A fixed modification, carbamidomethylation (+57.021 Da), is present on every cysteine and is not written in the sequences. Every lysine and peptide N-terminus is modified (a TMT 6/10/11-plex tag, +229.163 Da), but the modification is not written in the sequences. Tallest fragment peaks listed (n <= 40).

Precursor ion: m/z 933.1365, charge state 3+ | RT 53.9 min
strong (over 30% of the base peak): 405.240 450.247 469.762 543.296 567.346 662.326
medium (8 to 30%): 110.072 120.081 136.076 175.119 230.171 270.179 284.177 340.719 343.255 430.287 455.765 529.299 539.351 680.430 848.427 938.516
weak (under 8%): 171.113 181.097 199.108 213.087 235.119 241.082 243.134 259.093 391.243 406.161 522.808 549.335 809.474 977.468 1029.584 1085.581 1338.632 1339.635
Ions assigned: 469.762 b6++ | 567.346 b3+ | 405.240 b5++ | 662.326 y5+ | 543.296 b7++ | 450.247 y3+ | 284.177 b3++ | 120.081 immonium F | 680.430 b4+ | 230.171 intact tag | 430.287 b2+ | 175.119 y1+ | 110.072 immonium H | 136.076 immonium Y | 539.351 a3+ | 340.719 b4++ | 848.427 y7+ | 938.516 b6+ | 343.255 b1+ | 181.097 int(PT-H2O) | 259.093 int(EE) | 549.335 b3-H2O+ | 809.474 b5+ | 213.087 int(PD) | 171.113 int(PT-CO) | 199.108 int(PT) | 243.134 int(IE) | 1339.635 y11+ iso1 | 241.082 int(EE-H2O) | 406.161 int(EEF) | 1085.581 b7+ | 977.468 y8+ | 1338.632 y11+
Matches:
1. LSHIEEFISSSPTYESVPDFQR (confidence 99%)
Calculated mass: 2796.3809 Da
Cleavages seen: 13 of 21
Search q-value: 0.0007
Measured neutral mass: 2796.388 Da

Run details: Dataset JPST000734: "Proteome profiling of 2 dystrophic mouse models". The sample derives from Mus musculus. The sample: strain: C57BL/6 background; material: tibialis anterior muscle; health: mixed: healthy and Duchenne muscular dystrophy models; multiplexed genotypes: wild type, mdx, mdx52 (3 mice each); fraction: IEF fraction 42. The sample was digested using trypsin. The peptide ions were fragmented by HCD; the mass spectrometer was Q Exactive.